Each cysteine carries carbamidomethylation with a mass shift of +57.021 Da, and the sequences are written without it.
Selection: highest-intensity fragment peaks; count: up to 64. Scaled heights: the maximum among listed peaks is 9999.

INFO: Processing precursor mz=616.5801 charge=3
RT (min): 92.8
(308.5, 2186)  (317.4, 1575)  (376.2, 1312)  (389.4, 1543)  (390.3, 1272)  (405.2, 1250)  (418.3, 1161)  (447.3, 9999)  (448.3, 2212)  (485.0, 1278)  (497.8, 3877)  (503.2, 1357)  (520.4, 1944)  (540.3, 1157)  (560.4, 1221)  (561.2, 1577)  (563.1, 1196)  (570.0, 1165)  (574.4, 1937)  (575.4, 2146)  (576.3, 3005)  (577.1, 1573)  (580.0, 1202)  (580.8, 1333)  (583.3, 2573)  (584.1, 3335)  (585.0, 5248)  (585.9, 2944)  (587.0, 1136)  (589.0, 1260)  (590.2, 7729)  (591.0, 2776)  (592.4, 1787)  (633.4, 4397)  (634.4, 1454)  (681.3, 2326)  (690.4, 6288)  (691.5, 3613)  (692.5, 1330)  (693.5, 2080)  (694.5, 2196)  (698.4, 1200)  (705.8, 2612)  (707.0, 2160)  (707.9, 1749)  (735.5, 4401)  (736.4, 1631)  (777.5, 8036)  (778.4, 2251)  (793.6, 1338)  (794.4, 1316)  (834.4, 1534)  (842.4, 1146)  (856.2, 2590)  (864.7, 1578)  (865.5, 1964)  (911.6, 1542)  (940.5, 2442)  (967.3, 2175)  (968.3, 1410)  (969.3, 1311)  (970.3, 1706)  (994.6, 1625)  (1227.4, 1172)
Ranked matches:
1. EGGGGYGGGEGGGYGGSGGGGGW isolated at M+2 (prob. 0.60)
Neutral mass: 1846.718 Da (M+2 peak)
Ions assigned: {"b6-H2O+": 503.2, "y4+": 376.2, "b18-H2O++": 698.4}

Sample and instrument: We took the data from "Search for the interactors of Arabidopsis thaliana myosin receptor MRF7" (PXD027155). Species: Arabidopsis thaliana. Sample conditions: strain: Col-0; material: whole seedlings; genotype: overexpression of GFP-MRF7; treatment: GFP-Trap pull-down; time: 2 weeks; medium: half-strength MS agar; extract: GFP-Trap co-immunoprecipitate, in-gel trypsin digest. enzyme=trypsin. The instrument was LTQ Orbitrap Velos, and the fragmentation method was CID. Fragment masses are of low resolution, good to about 0.5 m/z.